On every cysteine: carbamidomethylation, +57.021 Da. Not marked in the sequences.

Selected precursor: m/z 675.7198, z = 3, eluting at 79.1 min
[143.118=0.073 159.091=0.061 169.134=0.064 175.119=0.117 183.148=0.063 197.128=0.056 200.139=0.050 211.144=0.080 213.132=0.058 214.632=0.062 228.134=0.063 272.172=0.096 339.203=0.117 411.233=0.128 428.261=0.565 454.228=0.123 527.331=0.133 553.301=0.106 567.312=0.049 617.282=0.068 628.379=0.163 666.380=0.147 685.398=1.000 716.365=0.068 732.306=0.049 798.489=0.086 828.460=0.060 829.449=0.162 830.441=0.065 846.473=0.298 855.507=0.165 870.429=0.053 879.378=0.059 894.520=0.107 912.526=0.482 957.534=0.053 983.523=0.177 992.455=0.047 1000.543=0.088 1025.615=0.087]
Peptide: not identified
Neutral mass: 2024.138 Da

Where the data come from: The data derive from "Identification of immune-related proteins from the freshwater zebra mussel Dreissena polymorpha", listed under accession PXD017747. Organism(s): Dreissena polymorpha. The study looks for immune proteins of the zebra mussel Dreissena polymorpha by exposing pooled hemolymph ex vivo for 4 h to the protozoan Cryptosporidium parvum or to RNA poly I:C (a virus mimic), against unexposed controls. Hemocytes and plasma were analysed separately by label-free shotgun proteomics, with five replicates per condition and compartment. The proteins had been digested by trypsin. Instrument used: Q Exactive HF.